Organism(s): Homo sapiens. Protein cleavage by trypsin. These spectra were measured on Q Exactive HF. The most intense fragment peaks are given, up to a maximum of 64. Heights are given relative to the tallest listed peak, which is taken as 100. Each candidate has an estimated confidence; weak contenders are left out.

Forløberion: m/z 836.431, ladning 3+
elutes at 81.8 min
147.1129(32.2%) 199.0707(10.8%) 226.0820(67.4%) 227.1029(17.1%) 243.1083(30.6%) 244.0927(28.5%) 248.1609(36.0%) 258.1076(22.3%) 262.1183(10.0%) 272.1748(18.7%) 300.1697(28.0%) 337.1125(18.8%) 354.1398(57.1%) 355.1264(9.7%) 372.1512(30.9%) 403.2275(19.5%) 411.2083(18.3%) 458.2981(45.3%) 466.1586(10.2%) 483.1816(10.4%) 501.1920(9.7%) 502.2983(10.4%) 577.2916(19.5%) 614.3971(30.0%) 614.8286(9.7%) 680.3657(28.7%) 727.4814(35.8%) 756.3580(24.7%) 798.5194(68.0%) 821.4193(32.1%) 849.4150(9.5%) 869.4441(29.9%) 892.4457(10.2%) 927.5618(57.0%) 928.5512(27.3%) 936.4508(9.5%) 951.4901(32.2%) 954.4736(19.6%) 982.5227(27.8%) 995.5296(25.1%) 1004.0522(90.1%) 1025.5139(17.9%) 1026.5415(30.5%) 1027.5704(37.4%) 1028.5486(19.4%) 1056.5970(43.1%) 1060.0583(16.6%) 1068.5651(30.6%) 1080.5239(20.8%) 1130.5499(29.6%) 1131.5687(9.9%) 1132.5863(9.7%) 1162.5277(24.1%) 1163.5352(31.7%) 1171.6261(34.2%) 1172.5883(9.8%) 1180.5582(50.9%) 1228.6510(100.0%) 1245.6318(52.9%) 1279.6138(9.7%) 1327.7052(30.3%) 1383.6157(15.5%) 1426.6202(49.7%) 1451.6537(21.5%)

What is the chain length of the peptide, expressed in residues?
It has 22 residues.

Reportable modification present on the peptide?
Negative.

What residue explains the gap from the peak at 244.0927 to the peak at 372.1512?
The spacing of 128.0585 matches glutamine (Q), whose residue mass is 128.0586.

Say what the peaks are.
- y1, 147.1129
- y2, 248.1609
- y4, 458.2981
- y5, 614.3971
- y6, 727.4814
- y7, 798.5194
- y8, 927.5618
- y9, 1056.5970
- y10, 1171.6261
- y11, 1228.6510
- y11(2+), 614.8286
- y12, 1327.7052
- y18(2+), 1004.0522
- y19(2+), 1068.5651
- y20(2+), 1132.5863
- b2, 244.0927
- b3, 372.1512
- b4, 501.1920
- b8, 954.4736
- b10, 1180.5582
- b11, 1279.6138
- b13, 1451.6537
- b20(2+), 1130.5499
- y18-NH3(2+), 995.5296
- y19-NH3(2+), 1060.0583
- b2-H2O, 226.0820
- b3-H2O, 354.1398
- b3-NH3, 355.1264
- b4-H2O, 483.1816
- b7-H2O, 849.4150
- b8-H2O, 936.4508
- b10-H2O, 1162.5277
- b10-NH3, 1163.5352
- b21-NH3(2+), 1172.5883
- int. EP, 227.1029
- int. NQ, 243.1083
- int. QE, 258.1076

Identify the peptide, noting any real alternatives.
#1 ENQEPLRSPEVGDEEALRPLTK [0.99]

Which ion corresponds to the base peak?
Peak at m/z 1228.6510, assigned y11: the last 11 residues (GDEEALRPLTK), charge 1+.